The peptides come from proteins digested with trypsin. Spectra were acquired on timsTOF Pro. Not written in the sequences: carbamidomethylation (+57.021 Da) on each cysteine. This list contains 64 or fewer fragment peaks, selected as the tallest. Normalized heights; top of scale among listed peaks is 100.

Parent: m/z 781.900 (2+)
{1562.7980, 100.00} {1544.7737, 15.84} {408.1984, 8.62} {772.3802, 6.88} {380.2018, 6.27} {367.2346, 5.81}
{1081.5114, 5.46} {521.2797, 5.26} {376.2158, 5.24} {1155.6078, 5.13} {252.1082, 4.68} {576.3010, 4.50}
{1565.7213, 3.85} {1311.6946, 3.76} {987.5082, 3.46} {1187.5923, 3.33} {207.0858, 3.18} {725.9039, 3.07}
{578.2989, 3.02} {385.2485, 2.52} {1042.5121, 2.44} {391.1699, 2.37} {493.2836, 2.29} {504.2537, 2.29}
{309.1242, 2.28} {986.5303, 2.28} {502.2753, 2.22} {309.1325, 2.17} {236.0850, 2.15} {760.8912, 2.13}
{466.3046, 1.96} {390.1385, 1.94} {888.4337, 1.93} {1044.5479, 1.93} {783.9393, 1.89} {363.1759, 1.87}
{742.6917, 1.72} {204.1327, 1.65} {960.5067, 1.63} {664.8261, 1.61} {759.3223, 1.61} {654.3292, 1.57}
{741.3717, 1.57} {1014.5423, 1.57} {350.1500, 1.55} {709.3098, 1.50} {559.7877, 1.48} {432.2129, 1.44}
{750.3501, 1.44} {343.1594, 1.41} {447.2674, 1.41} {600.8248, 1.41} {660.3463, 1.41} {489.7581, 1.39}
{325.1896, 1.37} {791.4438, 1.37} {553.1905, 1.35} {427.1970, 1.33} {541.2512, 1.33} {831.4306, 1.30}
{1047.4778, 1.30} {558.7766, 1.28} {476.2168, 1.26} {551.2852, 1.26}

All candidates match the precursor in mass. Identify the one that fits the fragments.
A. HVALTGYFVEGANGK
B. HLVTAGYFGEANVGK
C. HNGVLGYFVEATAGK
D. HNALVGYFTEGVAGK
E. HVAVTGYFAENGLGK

The answer is C. Matches among the b and y ions: 1 for A, 1 for B, 16 for C, 3 for D and 1 for E.

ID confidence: 99%
Identified fragments:
ion	m/z
y2	204.1327
b2	252.1082
b3	309.1325
y4	376.2158
a4	380.2018
b4-NH3	391.1699
b4	408.1984
a5	493.2836
b5-NH3	504.2537
b5	521.2797
b10^2	558.7766
y6	576.3010
b6	578.2989
b7	741.3717
b8	888.4337
b9	987.5082
y10	1042.5121
y11	1155.6078
b11	1187.5923
y13	1311.6946
precursor	1562.7980